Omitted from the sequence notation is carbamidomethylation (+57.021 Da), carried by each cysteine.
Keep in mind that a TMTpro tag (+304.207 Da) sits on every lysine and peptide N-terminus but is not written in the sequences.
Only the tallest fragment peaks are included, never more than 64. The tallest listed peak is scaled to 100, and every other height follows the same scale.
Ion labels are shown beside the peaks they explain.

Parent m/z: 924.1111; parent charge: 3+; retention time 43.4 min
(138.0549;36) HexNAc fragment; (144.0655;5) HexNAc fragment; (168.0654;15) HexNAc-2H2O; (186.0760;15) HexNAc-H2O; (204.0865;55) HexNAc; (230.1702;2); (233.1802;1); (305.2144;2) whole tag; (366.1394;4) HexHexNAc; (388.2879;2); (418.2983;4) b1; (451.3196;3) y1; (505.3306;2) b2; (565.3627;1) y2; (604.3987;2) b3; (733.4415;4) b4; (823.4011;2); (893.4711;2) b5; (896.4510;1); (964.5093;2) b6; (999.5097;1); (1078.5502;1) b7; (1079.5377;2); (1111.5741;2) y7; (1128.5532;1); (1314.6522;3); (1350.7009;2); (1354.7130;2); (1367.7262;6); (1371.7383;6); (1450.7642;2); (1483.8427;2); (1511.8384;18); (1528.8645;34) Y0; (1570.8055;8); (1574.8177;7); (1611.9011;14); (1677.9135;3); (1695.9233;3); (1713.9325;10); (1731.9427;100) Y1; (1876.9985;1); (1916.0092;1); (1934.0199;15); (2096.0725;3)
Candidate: LSVECANK, glycosylated (about 1241 Da of glycan, composition uncertain)
Estimated probability: 90%
Measured neutral mass: 2769.311 Da

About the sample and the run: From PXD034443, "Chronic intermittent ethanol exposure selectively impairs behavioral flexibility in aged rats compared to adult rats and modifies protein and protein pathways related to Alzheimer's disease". Species sampled: Rattus norvegicus. Sample conditions: material: hippocampus; time: aged (70 weeks old at start); tmt mix: ethanol gavage and water gavage rats; fraction: 3. The digest was prepared with trypsin. The instrument in this experiment was Q Exactive HF.